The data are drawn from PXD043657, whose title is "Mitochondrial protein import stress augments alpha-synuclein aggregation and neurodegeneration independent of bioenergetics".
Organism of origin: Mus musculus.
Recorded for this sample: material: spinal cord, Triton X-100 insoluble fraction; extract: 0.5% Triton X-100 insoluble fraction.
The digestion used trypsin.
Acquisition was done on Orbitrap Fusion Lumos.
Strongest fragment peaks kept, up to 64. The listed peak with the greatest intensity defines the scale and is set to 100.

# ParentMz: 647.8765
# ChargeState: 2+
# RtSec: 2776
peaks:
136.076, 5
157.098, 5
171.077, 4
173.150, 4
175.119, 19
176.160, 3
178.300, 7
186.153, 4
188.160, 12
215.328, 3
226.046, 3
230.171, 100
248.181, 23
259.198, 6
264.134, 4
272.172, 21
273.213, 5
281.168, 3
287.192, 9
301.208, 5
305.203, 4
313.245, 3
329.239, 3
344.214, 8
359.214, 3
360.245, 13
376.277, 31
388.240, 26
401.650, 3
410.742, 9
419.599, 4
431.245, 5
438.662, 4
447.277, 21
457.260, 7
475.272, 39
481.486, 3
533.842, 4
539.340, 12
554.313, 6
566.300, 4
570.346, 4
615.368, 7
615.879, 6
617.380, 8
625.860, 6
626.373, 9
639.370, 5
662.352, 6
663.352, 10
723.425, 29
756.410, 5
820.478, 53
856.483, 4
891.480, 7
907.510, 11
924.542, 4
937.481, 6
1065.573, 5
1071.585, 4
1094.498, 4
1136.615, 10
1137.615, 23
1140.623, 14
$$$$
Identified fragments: y1 +K(tmt) = 376.28 | y2 +Y = 539.34 | y3 +S = 626.37 | y4 +P = 723.43 | y5 +P = 820.48 | y5^2+ = 410.74 | y6 +S = 907.51 | b1 +(tmt)-G = 287.19 | b2 +T = 388.24 | b3 +S = 475.27 | b6 +PPS = 756.41 | b3-18 = 457.26 | b4-18 = 554.31 | a1 = 259.20 | a2 = 360.25 | a3 = 447.28 | imm. Y = 136.08 | whole tag = 230.17
Top candidate: (tmt)-GTSPPSYK(tmt)
Reliability: 99%
Explained intensity: 56%; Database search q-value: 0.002; Protein: Hyaluronan and proteoglycan link protein 2 (Hapln2, Q9ESM3); Residues: 61-68; Protein's organism: Mus musculus; Termini: one end was not made by the enzyme; Order taken from the database: none